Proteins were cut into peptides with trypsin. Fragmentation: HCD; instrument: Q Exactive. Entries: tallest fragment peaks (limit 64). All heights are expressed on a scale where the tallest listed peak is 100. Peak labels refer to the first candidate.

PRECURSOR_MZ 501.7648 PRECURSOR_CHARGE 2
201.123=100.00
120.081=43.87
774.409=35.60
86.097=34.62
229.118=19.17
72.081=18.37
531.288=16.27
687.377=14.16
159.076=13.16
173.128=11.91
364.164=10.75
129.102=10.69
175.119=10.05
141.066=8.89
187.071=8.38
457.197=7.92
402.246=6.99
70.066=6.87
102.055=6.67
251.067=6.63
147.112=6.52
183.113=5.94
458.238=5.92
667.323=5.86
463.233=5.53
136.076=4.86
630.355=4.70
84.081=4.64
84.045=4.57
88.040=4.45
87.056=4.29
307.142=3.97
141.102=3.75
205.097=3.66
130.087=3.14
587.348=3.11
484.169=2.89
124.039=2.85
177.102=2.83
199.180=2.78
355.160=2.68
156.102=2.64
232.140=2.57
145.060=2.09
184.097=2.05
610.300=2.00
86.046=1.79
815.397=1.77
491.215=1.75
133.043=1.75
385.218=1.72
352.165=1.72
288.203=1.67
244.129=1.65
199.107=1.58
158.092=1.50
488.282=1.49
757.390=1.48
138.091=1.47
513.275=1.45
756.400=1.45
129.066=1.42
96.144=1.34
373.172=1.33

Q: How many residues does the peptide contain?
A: Length: 9 residues.

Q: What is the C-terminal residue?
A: Arginine, written R.

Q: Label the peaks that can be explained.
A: 72.081 (immonium V), 84.045 (immonium E-18), 86.097 (immonium L/I), 87.056 (immonium N), 88.040 (a1), 102.055 (immonium E), 145.060 (internal-SG), 158.092 (y1-17), 175.119 (y1), 201.123 (a2), 229.118 (b2), 244.129 (internal-SGV), 288.203 (y2), 355.160 (b4-18), 373.172 (b4), 385.218 (y3-17), 402.246 (y3), 513.275 (y4-18), 531.288 (y4), 630.355 (y5), 687.377 (y6), 756.400 (y7-18), 757.390 (y7-17), 774.409 (y7)

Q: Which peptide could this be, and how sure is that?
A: DLSGVENLR (prob. 99%)

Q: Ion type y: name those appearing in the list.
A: y1, y2, y3, y4, y5, y6 and y7.